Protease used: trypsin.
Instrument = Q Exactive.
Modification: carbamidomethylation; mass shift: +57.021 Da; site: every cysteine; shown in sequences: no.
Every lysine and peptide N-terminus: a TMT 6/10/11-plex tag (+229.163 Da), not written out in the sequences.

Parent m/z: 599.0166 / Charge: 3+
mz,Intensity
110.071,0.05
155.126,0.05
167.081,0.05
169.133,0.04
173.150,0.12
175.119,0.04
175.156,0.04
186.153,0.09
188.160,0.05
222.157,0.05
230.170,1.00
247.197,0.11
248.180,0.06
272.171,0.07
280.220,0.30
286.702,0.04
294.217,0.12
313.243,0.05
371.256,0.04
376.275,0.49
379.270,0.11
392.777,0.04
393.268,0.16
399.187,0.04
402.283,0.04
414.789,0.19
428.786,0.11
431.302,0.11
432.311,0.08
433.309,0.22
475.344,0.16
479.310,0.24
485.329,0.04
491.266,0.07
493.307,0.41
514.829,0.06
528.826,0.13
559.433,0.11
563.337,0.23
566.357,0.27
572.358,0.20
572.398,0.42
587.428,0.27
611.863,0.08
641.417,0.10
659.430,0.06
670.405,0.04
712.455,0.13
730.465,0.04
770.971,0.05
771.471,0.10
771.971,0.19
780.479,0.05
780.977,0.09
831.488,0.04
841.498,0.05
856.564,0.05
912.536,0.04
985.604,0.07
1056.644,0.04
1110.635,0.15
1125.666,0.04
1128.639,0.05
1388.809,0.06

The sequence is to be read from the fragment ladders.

Since the precursor at m/z 599.0166 has charge 3+, its neutral mass is 1794.028 Da.

y ladder as read from the C-terminus, with water plus a proton (19.018) as the base:
y1 376.275: +357.257 = K(+229.16)
y2 475.344: +99.069 = V
y3 572.398: +97.054 = P
Subtracting the last y ion from MH+: 1222.64 = a gap, not read here

b series, N-terminal residue first, counted from a proton (1.007):
b1 587.428: +586.421 = K(+229.16) with the terminal +229.16
b(n) 856.564: +269.136 = a gap, not read here
b(n) 985.604: +129.040 = E
b(n) 1056.644: +71.040 = A

Between the cleavages of b 1056.644 and y 572.398, by the precursor mass: 167.00 = S(+79.97)

Putting the steps together: K<gap 269.136>EAS[+79.9663]PVK. This is not a full sequence.

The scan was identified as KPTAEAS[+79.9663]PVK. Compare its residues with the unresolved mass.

269.136 Da is PTA, whose residues add up to 269.138.
Whole peptide: calculated 1794.026 Da, measured 1794.028.

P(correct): 0.99
Peak identities: 230.17: cleaved tag, 286.70: y3++, 294.22: b1++, 376.28: y1, 393.27: b3++, 399.19: int PTAE, 428.79: b4++, 475.34: y2, 493.31: b5++, 528.83: b6++, 559.43: a1, 563.34: b7-H3PO4++, 566.36: p-H3PO4+++, 572.40: y3, 587.43: b1, 611.86: b8-H3PO4++, 641.42: y4-H3PO4, 712.46: y5-H3PO4, 841.50: y6-H3PO4, 856.56: b4, 912.54: y7-H3PO4, 985.60: b5, 1056.64: b6, 1110.64: y9-H3PO4, 1125.67: b7-H3PO4